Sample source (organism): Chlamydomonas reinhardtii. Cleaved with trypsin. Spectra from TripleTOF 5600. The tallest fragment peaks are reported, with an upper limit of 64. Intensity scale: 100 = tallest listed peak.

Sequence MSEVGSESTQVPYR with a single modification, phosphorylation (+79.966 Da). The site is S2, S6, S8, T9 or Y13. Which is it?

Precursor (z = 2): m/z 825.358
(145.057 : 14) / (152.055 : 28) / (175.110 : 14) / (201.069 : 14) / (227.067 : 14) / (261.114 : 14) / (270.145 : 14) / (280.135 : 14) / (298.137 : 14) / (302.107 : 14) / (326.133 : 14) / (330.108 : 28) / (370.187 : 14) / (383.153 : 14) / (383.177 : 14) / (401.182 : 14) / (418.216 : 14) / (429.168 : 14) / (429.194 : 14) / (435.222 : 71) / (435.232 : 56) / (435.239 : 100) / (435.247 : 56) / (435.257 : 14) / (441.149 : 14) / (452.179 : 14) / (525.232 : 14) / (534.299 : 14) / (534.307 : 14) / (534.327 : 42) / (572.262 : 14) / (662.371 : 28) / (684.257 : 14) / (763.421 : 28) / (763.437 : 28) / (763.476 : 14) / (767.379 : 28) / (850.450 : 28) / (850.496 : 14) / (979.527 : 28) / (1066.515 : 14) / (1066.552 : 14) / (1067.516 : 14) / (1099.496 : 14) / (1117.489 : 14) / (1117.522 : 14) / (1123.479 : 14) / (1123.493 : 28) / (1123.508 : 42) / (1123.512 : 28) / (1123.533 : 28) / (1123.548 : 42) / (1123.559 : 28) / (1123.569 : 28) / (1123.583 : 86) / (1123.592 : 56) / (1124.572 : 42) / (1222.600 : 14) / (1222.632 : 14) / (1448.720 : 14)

The ions y9 at 1066.515, y10 at 1123.533 and y11 at 1222.600 fit S2 and not S6. S2, not S8, is consistent with y7 at 850.450, y9 at 1066.515 and y10 at 1123.533. The evidence from y6 at 763.421, y7 at 850.450 and y10 at 1123.533 fits S2 and not T9. Modification site S2, peptide MS(+79.97)EVGSESTQVPYR.

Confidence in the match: 0.99
Labelled peaks:
435.232  y3
330.108  b3-H3PO4
662.371  y5
763.421  y6
850.450  y7
1123.533  y10
201.069  b2-H3PO4
418.216  y3-NH3
534.307  y4
1066.515  y9
1067.516  y9 isotope
1117.489  b11-H3PO4
1222.600  y11